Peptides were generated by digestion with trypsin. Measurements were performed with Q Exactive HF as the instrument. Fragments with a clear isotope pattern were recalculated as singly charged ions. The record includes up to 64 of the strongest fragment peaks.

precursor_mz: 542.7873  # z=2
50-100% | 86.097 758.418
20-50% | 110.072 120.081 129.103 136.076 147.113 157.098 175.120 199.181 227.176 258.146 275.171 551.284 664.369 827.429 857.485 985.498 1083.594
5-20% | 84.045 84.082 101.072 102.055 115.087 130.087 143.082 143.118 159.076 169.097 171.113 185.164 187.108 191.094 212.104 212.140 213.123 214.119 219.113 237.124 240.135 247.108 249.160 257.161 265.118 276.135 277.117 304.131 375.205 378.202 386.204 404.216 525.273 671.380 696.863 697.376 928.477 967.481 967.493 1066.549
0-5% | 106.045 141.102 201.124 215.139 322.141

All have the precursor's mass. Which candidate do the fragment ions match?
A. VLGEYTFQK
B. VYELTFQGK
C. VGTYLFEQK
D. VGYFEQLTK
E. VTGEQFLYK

VGTYLFEQK, labeled C. The number of matched b and y ions is 3 for A, 3 for B, 10 for C, 4 for D and 5 for E.

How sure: 0.99
Annotation: immonium L/I (86.097), a2+ (129.103), y4+ (551.284), y5+ (664.369), b3+ (258.146), immonium Y (136.076), b2+ (157.098), y8+ (985.498), y2+ (275.171), immonium F (120.081), y6+ (827.429), y1+ (147.113), immonium E-H2O (84.045), TY-CO internal (237.124), y8-H2O+ (967.493), y3-H2O+ (386.204), immonium Q (101.072), immonium K-NH3 (84.082), b3-H2O+ (240.135), y2-H2O+ (257.161), GT internal (159.076), y3+ (404.216), y1-NH3+ (130.087), GTY-H2O internal (304.131), immonium E (102.055), TY internal (265.118), FE internal (277.117), TYLF internal (525.273), TY-H2O internal (247.108), y7+ (928.477), TYL internal (378.202), GTY internal (322.141)